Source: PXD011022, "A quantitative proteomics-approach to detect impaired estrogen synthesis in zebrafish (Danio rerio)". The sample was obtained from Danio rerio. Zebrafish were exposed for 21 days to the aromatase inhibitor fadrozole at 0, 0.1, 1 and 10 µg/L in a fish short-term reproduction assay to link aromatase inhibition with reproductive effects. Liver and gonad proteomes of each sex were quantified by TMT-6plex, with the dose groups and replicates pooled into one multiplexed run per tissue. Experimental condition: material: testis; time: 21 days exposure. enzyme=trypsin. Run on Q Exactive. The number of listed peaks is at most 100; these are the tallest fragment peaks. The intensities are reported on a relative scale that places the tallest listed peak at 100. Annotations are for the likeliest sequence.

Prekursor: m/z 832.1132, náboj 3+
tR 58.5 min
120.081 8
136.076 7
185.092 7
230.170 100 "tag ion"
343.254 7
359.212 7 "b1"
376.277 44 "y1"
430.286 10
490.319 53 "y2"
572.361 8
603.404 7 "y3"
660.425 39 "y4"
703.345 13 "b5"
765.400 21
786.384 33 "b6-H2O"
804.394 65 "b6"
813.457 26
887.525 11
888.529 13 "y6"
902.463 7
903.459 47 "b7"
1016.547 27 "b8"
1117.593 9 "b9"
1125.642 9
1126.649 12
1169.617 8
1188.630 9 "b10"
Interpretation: [TMT6plex]-ETEGGTVLTATTSELDGINK[TMT6plex] (0.99)
Modifications: a TMT 6/10/11-plex tag on the N-terminus and a TMT 6/10/11-plex tag on K20; Elemental formula: C100[13C]8H182N24[15N]2O40; Error: -1.5 ppm; Matched intensity: 77%; Backbone bonds with an ion: 12 of 19; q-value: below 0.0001; Measured neutral mass: 2493.318 Da; Stretches of unproven order: T2-G5, T11-E14, L15-D16